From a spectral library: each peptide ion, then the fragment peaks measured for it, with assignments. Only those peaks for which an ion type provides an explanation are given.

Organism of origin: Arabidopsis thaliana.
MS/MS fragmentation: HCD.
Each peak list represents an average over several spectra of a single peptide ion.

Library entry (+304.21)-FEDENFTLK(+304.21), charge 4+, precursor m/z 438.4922
102.055 37 immonium E
305.209 15 tag ion
424.282 16 a1
451.314 100 y1
452.283 59 b1
564.399 36 y2
581.323 15 b2
665.452 12 y3
696.347 43 b3
825.387 16 b4
939.422 12 b5
How sure: near certain

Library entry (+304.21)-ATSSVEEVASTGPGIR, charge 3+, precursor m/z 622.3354
102.054 73 immonium E
155.081 24 int(GP)
175.118 79 y1
201.124 19 int(VE-CO)
229.116 19 int(VE)
241.082 25 int(EE-H2O)
259.092 44 int(EE)
305.209 26 tag ion
376.246 97 b1
425.250 42 y4-NH3
442.275 35 y4
477.292 27 b2
482.269 28 y5-NH3
499.298 60 y5
546.314 30 b3-H2O
564.324 26 b3
600.347 35 y6
633.345 100 b4-H2O
651.357 97 b4
687.377 83 y7
732.415 29 b5-H2O
750.426 47 b5
758.414 91 y8
857.480 20 y9
879.467 70 b6
1008.509 49 b7
How sure: near certain